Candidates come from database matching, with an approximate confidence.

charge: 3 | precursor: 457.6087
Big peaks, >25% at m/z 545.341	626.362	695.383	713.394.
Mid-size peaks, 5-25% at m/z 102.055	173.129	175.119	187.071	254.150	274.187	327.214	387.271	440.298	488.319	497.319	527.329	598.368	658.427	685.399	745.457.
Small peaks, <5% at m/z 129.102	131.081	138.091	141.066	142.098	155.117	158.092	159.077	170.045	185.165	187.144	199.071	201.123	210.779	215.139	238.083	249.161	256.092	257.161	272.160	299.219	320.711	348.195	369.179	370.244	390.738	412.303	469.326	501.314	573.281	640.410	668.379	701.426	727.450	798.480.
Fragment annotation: 175.119 (y1 +R), 274.187 (y2 +V), 387.271 (y3 +I), 488.319 (y4 +T), 545.341 (y5 +G), 658.427 (y6 +I), 745.457 (y7 +S), 327.214 (b3 +RAV), 440.298 (b4 +I), 497.319 (b5 +G), 249.161 (b5(2+)), 626.362 (b6 +E), 713.394 (b7 +S), 158.092 (y1-NH3), 257.161 (y2-NH3), 370.244 (y3-NH3), 527.329 (y5-H2O), 640.410 (y6-H2O), 320.711 (y6-H2O(2+)), 727.450 (y7-H2O), 695.383 (b7-H2O), 348.195 (b7-H2O(2+)), 299.219 (a3), 412.303 (a4), 469.326 (a5), 598.368 (a6), 685.399 (a7), 131.081 (GT-CO internal), 141.066 (GT-H2O internal), 159.077 (GT internal), 173.129 (SI-CO internal), 187.071 (GE internal), 187.144 (TI-CO internal), 201.123 (SI internal), 215.139 (TI internal), 254.150 (IGT-H2O internal), 272.160 (IGT internal), 102.055 (immonium E)
Call: RAVIGESIGTIVR
Confidence: firm
Chemical formula: C59H107N19O18; Theoretical neutral mass: 1369.8041 Da; Share of listed intensity explained: 93%; Bond coverage: 10 of 12; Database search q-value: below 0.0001; Protein match: Uridylate kinase (pyrH, O31749)

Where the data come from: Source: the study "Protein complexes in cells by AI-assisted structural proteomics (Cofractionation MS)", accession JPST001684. The analysed material came from Bacillus subtilis subsp. subtilis str. 168. Sample details: strain: 168. Proteins were subjected to digestion with trypsin. The mass spectrometer was Q Exactive.